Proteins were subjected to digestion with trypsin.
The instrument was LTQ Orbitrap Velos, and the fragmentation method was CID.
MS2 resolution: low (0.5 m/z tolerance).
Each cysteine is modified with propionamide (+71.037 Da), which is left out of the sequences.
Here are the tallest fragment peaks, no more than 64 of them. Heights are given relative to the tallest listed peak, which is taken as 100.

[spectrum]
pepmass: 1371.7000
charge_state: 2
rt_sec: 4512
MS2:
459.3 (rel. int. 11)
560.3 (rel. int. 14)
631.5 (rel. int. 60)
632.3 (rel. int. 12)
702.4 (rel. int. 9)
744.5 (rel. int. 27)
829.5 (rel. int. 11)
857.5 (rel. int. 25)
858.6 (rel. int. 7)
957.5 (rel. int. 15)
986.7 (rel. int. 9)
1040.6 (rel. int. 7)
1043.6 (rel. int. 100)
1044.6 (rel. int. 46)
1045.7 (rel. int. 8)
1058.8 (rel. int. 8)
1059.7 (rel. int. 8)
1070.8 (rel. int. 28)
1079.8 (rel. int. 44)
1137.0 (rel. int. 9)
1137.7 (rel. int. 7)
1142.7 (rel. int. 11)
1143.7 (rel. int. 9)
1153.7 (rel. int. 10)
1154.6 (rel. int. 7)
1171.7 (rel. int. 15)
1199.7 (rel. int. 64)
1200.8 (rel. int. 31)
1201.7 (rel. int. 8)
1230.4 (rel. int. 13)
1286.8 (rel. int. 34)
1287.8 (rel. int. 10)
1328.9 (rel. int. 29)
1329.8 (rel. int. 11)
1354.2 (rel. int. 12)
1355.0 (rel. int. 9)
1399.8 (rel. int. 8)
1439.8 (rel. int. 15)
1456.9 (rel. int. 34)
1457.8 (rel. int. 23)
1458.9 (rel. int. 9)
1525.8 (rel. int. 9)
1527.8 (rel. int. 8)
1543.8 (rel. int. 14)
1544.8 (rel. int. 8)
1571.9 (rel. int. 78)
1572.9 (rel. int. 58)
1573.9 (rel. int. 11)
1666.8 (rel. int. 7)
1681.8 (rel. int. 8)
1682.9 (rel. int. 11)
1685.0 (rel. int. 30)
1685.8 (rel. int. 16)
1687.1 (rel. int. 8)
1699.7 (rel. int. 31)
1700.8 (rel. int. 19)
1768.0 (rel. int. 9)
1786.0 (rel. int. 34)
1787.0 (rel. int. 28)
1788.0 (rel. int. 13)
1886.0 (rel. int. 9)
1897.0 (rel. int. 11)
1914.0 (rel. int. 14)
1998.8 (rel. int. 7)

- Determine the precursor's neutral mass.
  2741.385 Da, where the mass equals 2 times (m/z − 1.00728).

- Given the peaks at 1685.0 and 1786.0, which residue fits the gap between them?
  Taking the difference yields 101.0, in agreement with threonine (T), residue mass 101.0.

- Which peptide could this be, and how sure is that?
  GILADDPFQTIDQEGVGELIATGINR, confident, 99%

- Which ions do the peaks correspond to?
  y4 = 459.3, y5 = 560.3, y6 = 631.5, y6 isotope = 632.3, y7 = 744.5, b8 = 829.5, y8 = 857.5, y8 isotope = 858.6, b9 = 957.5, y9 = 986.7, b10-H2O = 1040.6, y10 = 1043.6, y10 isotope = 1044.6, y20-H2O++ = 1070.8, y20++ = 1079.8, y21++ = 1137.0, y11 = 1142.7, y11 isotope = 1143.7, b11-H2O = 1153.7, b11 = 1171.7, y12 = 1199.7, y12 isotope = 1200.8, y23++ = 1230.4, y24++ = 1286.8, y13 = 1328.9, y13 isotope = 1329.8, y14-NH3 = 1439.8, y14 = 1456.9, y14 isotope = 1457.8, b14-H2O = 1525.8, b14 = 1543.8, b14 isotope = 1544.8, y15 = 1571.9, y15 isotope = 1572.9, y16-H2O = 1666.8, b16-H2O = 1681.8, y16 = 1685.0, y16 isotope = 1685.8, b16 = 1699.7, b16 isotope = 1700.8, y17-H2O = 1768.0, y17 = 1786.0, y17 isotope = 1787.0, b18 = 1886.0, y18-NH3 = 1897.0, y18 = 1914.0, b19 = 1998.8